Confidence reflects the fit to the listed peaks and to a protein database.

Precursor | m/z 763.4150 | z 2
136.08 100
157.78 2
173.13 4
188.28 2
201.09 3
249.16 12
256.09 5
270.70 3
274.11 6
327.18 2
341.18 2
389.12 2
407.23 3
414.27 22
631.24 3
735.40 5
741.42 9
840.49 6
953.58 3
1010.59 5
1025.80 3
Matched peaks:
mz,ion
256.09,b3-18
274.11,b3
414.27,y4
741.42,y7
840.49,y8
953.58,y9
1010.59,y10
Peptide: ADSLEGLVAQQPGIK
Est. probability: 90%
Competing matches: nothing close
PTMs: none; Molecular formula: C66H112N18O23; Calculated mass: 1524.8148 Da; Mass error: +0.4 ppm; Share of listed intensity explained: 27%; Bond coverage: 6 of 14; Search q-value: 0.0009; Taxon: Bacillus subtilis; Peptide ends: one end was not made by the enzyme

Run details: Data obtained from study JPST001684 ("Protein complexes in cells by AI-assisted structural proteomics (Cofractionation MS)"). Species sampled: Bacillus subtilis subsp. subtilis str. 168. Protease for the digest: trypsin. Spectra from Q Exactive.